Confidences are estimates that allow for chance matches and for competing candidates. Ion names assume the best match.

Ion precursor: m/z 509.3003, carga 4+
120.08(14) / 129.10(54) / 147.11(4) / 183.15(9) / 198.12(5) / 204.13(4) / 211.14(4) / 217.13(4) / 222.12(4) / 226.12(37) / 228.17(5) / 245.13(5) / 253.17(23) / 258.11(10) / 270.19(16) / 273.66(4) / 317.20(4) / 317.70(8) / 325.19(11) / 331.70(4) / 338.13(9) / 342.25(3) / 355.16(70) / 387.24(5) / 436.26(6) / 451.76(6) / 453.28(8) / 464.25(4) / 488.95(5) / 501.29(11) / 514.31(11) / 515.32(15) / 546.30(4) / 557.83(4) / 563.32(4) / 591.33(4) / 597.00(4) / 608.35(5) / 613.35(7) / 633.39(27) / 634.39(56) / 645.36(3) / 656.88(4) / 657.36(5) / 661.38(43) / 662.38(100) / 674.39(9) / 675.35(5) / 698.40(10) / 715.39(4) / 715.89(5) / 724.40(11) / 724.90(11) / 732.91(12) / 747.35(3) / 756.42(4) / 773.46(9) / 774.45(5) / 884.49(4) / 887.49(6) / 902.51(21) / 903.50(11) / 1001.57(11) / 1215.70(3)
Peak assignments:
y1 +K 147.11
y2 +G 204.13
y6 674.39
y7 +V 773.46
y7^2 387.24
y8 +E 902.51
y8^2 451.76
y9 +V 1001.57
y9^2 501.29
y10^2 +L 557.83
y11 +T 1215.70
y11^2 608.35
y12^2 +P 656.88
y13^2 +T[Dehydrated] 698.40
b2 +KV 228.17
b4 +PQ 453.28
y1-H2O 129.10
y8-H2O 884.49
y14-H2O^2 732.91
b2-NH3 211.14
b4-NH3 436.26
b9-NH3 903.50
b14-NH3^2 715.89
internal VPQ 325.19
Putative peptide: KVPQVST[Dehydrated]PTLVEVSRNLGK
Certainty: 85%
Modified residues: dehydration on T7; Formula: C90H156N26O27; Share of listed intensity explained: 28%; Bond coverage: 12 of 18; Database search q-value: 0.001; From protein: Albumin (ALB, P02768); Position in protein: 438-456

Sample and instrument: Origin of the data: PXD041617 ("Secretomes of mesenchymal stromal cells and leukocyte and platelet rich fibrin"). Organism(s): Homo sapiens. The sample: material: L-PRF conditioned medium; extract: conditioned medium, 3 kDa ultrafiltration. Enzymatic digestion was performed using trypsin. Mass spectrometer: LTQ Orbitrap Elite. Fragmentation method: HCD.